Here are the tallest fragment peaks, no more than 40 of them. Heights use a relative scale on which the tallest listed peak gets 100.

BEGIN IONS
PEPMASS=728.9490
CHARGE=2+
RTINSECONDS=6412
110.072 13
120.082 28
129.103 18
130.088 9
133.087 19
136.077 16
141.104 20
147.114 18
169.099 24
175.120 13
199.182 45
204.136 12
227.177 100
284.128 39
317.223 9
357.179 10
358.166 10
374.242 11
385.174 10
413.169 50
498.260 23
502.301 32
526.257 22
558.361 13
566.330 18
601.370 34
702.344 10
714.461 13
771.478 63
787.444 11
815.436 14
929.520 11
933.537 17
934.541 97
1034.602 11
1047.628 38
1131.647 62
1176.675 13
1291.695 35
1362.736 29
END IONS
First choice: ILVPTQ(deam)FVGAIIGK, 0.50 / LLVPTQ(deam)FVGAIIGK, 0.50
The I/L forms fit the peaks equally well.
Observed mass: 1455.883 Da
What each peak is (top candidate):
| m/z | ion |
|---|---|
| 227.177 | b2+ |
| 1131.647 | y11+ |
| 199.182 | a2+ |
| 120.082 | immonium F |
| 129.103 | y1-H2O+ |
| 566.330 | y11++ |
| 147.114 | y1+ |
| 933.537 | y9+ |
| 558.361 | y6+ |
| 204.136 | y2+ |
| 1034.602 | y10+ |
| 130.088 | y1-NH3+ |
| 317.223 | y3+ |

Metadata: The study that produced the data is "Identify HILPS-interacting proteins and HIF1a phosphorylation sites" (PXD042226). Taxon: Homo sapiens. The sample: material: RNA pull-down eluate; treatment: bait: biotinylated sense HILPS RNA. For digestion, trypsin was used. These are HCD spectra acquired on Q Exactive.